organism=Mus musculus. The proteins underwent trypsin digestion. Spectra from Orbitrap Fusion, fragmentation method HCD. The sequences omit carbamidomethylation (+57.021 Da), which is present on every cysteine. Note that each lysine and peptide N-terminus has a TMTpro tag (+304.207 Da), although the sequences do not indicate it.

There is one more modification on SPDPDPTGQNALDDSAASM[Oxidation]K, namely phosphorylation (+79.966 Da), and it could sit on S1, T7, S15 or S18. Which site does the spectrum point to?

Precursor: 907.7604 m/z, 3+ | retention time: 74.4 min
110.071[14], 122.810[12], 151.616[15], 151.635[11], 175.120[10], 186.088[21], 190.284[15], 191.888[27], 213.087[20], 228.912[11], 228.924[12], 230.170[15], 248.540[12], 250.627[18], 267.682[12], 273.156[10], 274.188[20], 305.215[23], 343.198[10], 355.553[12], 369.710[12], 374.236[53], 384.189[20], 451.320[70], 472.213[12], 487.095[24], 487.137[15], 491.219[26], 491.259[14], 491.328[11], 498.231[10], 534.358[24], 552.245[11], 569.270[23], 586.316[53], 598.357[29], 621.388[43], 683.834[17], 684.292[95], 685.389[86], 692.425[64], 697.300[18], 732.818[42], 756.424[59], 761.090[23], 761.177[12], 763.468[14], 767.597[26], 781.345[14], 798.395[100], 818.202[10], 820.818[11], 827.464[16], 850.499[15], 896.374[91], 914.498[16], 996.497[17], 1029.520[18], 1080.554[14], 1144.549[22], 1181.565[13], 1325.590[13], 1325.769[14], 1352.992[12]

Putting the modification on S1 matches b2 at 569.270, b3 at 684.292 and b5 at 896.374; putting it on T7 does not. The ion evidence from b2 at 569.270, b3 at 684.292 and b5 at 896.374 matches a modified S1 and not a modification on S15. b3 at 684.292, y3 at 685.389 and b5 at 896.374: consistent with S1, not with S18. S1 is the modified position, so the peptide reads S[Phospho]PDPDPTGQNALDDSAASM[Oxidation]K.

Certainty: 0.99
Ions assigned:
798.395: b5-H3PO4
684.292: b3
896.374: b5
685.389: y3
451.320: y1
692.425: y4-CH4SO
756.424: y4
586.316: b3-H3PO4
621.388: y3-CH4SO
598.357: y2
534.358: y2-CH4SO
569.270: b2
305.215: cleaved tag
1144.549: y8
186.088: internal GQ
213.087: internal PD
384.189: internal PTGQ
1029.520: y7
996.497: b7-H3PO4
827.464: y5
914.498: y6
850.499: y6-CH4SO
763.468: y5-CH4SO
781.345: b4
1080.554: y8-CH4SO
1181.565: b9-H3PO4
472.213: b1
369.710: y4-H2O 2+
498.231: internal PTGQN
343.198: y3 2+